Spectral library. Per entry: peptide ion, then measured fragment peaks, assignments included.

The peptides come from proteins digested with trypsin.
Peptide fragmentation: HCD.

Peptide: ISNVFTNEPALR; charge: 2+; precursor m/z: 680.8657
(1258.607,3.8)
(1247.638,12.1) y11
(1230.611,2.4) y11-NH3
(1229.627,1.8) y11-H2O
(1160.606,10.5) y10
(1143.578,1.6) y10-NH3
(1056.549,1.5)
(1046.563,16.3) y9
(957.479,2.2)
(947.493,100.0) y8
(930.468,3.6) y8-NH3
(929.484,6.7) y8-H2O
(903.467,1.2)
(800.425,50.4) y7
(783.399,1.8) y7-NH3
(782.416,1.7) y7-H2O
(756.402,1.3)
(699.378,17.9) y6
(585.335,6.4) y5
(567.325,1.4) y5-H2O
(516.282,2.3)
(492.209,1.1) FTNE internal
(465.245,1.6) y8-H2O^2+
(456.293,27.7) y4
(448.219,1.5) SNVF internal
(439.266,6.4) y4-NH3
(414.235,5.0) b4
(403.197,2.0)
(386.240,9.8) a4
(369.213,2.6)
(361.187,1.5) NVF internal
(315.166,17.1) b3
(301.150,8.5) SNV internal
(297.156,10.9) b3-H2O
(288.203,1.2) y2
(283.140,1.1) SNV-H2O internal
(273.156,1.7)
(271.177,1.1) y2-NH3
(256.129,1.9)
(249.123,1.1) FT internal
(247.144,1.1) VF internal
(219.149,1.3) VF-CO internal
(214.119,4.7) NV internal
(202.082,13.2) SN internal
(201.123,5.9) b2
(186.124,17.0) NV-CO internal
(183.113,2.0) b2-H2O
(175.119,9.1) y1
(173.128,5.7) a2
(169.097,3.2) PA internal
(155.118,1.6)
(141.102,1.2) PA-CO internal
(120.081,5.0) imm F
Confidence: 99%

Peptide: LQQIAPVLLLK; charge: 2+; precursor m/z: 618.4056
(1162.476,5.4)
(1105.693,11.8) y10-NH3
(994.665,53.7) y9
(977.642,33.2) y9-NH3
(976.660,9.4)
(893.399,5.6)
(866.607,32.0) y8
(793.419,12.8)
(753.523,70.9) y7
(753.339,5.3)
(735.478,7.6)
(732.437,7.0) b7-H2O
(718.448,6.3)
(717.470,6.3)
(682.487,95.0) y6
(622.394,9.3)
(607.418,21.6)
(605.366,8.9)
(579.423,7.3)
(552.862,24.5)
(536.381,11.5) PVLLL internal
(509.309,5.9)
(508.387,5.1)
(505.325,15.4)
(494.335,24.1)
(492.281,13.4)
(488.832,12.0)
(486.366,21.7) y4
(466.338,10.7)
(464.286,5.8)
(444.308,6.6)
(425.262,5.1)
(423.297,32.4) PVLL internal
(395.300,8.6)
(381.249,21.2) IAPV internal
(377.266,5.6) y7^2+
(373.281,31.6) y3
(370.209,35.5) b3
(359.219,55.8)
(358.216,40.3)
(353.181,17.5) b3-NH3
(341.748,17.4) y6^2+
(325.187,9.5)
(313.187,5.9) QIA internal
(310.212,29.0) PVL internal
(268.166,9.5) APV internal
(267.243,7.5)
(262.140,5.0)
(260.197,41.2) y2
(259.177,5.9)
(257.124,9.5)
(245.132,58.0)
(242.186,5.1) y2-H2O
(242.150,100.0) b2
(240.134,5.7)
(240.098,11.8)
(239.114,10.4)
(232.141,5.7)
(227.286,6.2)
(227.271,22.0)
(227.176,10.4)
(226.118,5.4)
(225.124,40.8) b2-NH3
(217.137,20.3)
(214.155,24.6) a2
(212.103,7.9)
(208.097,17.0)
(201.124,7.2)
(200.140,8.5)
(199.181,15.5)
(197.129,31.4)
(196.145,6.8)
(191.118,5.1)
(187.144,6.0)
(185.165,8.5)
(185.128,6.9)
(183.149,5.0)
(175.119,24.0)
(173.128,5.3)
(171.113,6.1)
(169.134,21.7)
(159.092,11.1)
(159.077,6.0)
(157.134,5.8)
(154.159,9.2)
(147.113,54.3) y1
(146.092,6.8)
(143.118,10.2)
(141.102,5.2)
(136.076,31.0)
(131.118,80.1)
(130.086,20.0) y1-NH3
(129.102,45.2) y1-H2O
(129.066,10.1)
(120.081,48.5)
(115.087,8.1)
(110.071,60.2)
(104.053,11.9)
(102.055,7.8)
(101.071,37.0) imm Q
Confidence: 90%

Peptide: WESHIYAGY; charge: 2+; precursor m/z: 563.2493
(1048.411,4.0)
(944.423,2.6) b8
(934.368,2.3)
(921.414,1.5) y8-H2O
(887.405,1.9) b7
(870.380,3.0)
(831.341,2.4)
(816.371,6.3) b6
(810.372,1.5) y7
(799.340,7.9)
(788.374,3.3) a6
(771.304,4.5)
(765.392,2.5)
(703.283,1.7)
(701.325,4.3)
(670.256,8.4)
(658.270,1.6)
(653.306,13.6) b5
(653.241,1.8)
(636.278,13.3)
(635.294,2.7) b5-H2O
(630.287,3.8)
(625.309,12.6) a5
(612.279,2.1)
(608.282,9.3)
(602.294,2.5)
(572.280,3.1)
(566.234,2.1)
(540.221,19.5) b4
(537.268,1.6)
(523.194,27.9)
(522.204,5.5) b4-H2O
(512.225,9.3) a4
(501.246,2.6) SHIY internal
(495.198,15.4)
(494.215,1.6)
(467.229,6.3) ESHI internal
(439.229,3.5)
(435.694,2.1)
(431.726,4.2)
(409.147,3.3)
(400.175,3.6)
(394.691,2.9)
(386.178,5.8)
(383.198,3.5)
(382.136,2.6)
(377.171,1.6)
(364.126,2.4)
(354.141,12.7) ESH internal
(338.183,16.3) SHI internal
(336.131,6.5) ESH-H2O internal
(318.643,3.0)
(316.129,1.9) b2
(310.140,3.7) y3
(299.104,2.7)
(288.135,1.9) a2
(271.108,2.2)
(262.100,1.5)
(256.165,2.6)
(251.151,4.2) HI internal
(250.119,2.1)
(249.160,3.2)
(239.103,39.2) y2
(235.108,8.7) YA internal
(227.276,11.5)
(225.099,15.3) SH internal
(224.119,3.2)
(223.155,3.3) HI-CO internal
(221.093,1.9) y2-H2O
(216.102,9.0)
(207.113,5.2) YA-CO internal
(207.089,1.6) SH-H2O internal
(197.104,3.5) SH-CO internal
(195.088,1.6)
(193.097,29.6)
(187.087,2.3)
(185.129,5.7)
(182.081,72.9) y1
(179.093,2.4)
(175.119,4.5)
(173.129,3.7)
(170.060,20.2)
(165.055,32.2)
(159.113,1.7)
(159.092,32.8) imm W
(157.134,8.9)
(156.077,6.5)
(147.044,2.2)
(136.076,100.0) imm Y
(132.081,13.1)
(130.065,8.1)
(129.102,2.2)
(129.066,4.2) AG internal
(123.044,2.8)
(120.081,5.4)
(119.049,3.5)
(110.071,26.4) imm H
(104.053,1.5)
(102.055,2.5) imm E
(101.071,3.5) AG-CO internal
Confidence: 90%